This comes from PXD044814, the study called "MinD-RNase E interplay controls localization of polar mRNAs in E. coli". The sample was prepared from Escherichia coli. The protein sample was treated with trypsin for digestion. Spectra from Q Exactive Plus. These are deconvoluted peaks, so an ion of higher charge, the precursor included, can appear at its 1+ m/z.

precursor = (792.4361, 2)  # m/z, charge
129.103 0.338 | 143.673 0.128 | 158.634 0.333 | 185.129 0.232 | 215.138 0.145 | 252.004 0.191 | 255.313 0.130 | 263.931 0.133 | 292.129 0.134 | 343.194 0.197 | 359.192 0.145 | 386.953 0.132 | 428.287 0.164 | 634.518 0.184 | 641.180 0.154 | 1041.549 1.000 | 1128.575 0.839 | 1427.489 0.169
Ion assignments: 1041.549 y9, 1128.575 y10 +S, 185.129 b2 +AL, 343.194 b4 +TG, 129.103 y1-18, 215.138 int(LT), 359.192 int(TGLS)
Peptide call: ALTGLSPDEIVNQVK (90%)
Modified residues: none
Theoretical neutral mass: 1582.8566 Da
Intensity explained: 61%
Backbone bonds with an ion: 4 of 14
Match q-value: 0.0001
Protein: NADH-quinone oxidoreductase subunit F (nuoF, P31979)
Location: 41-55
Taxon: Escherichia coli
Observed mass: 1582.858 Da
Residues whose order the peaks leave open: A1-L2, T3-G4, P7-K15